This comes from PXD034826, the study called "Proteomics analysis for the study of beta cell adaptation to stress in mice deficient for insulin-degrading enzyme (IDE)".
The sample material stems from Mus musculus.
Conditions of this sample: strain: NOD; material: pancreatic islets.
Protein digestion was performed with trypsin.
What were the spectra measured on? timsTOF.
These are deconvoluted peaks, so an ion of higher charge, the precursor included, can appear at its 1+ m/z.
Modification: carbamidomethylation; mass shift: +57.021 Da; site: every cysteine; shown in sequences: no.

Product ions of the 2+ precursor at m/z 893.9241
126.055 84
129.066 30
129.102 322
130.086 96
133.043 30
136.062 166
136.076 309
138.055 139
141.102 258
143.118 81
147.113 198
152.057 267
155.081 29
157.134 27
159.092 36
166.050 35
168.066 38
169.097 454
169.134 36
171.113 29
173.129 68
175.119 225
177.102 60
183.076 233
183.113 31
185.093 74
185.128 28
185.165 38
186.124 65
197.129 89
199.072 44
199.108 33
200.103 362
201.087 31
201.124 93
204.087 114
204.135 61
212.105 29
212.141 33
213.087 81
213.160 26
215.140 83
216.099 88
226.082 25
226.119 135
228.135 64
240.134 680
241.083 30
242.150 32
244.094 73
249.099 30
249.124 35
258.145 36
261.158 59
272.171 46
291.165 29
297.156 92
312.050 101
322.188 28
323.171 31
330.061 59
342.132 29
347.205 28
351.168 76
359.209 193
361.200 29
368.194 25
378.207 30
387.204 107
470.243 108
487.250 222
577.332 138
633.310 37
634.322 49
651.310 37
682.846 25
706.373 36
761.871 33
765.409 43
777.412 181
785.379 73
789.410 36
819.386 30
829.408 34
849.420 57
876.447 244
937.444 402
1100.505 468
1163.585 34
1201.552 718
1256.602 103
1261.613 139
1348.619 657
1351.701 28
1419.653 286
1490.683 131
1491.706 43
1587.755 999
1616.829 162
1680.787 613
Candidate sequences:
  AQPAAFTYCAETSTLR, 99%
Formula: C77H119N21O26S
Monoisotopic mass: 1785.8356 Da
Precursor error: -1.1 ppm
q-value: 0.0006
Protein: MFLJ00088 protein (Ganc, Q5DU67)
Species: Mus musculus
Order not fixed by the main ion series: A1-Q2, T12-L15
Peak assignments: 133.043 imm(C(cam)), 136.076 imm(Y), 141.102 internal PA-CO, 169.097 internal PA, 175.119 y1+, 183.076 b2-NH3+, 197.129 internal TL-H2O, 200.103 b2+, 201.087 internal AE, 215.140 internal TL, 226.119 internal QP, 240.134 internal PAA, 249.124 internal FT, 297.156 b3+, 351.168 b4-NH3+, 368.194 b4+, 387.204 internal PAAF, 577.332 y5+, 706.373 y6+, 777.412 y7+, 785.379 y14-H2O++, 937.444 y8+, 1100.505 y9+, 1201.552 y10+, 1348.619 y11+, 1419.653 y12+, 1490.683 y13+, 1587.755 y14+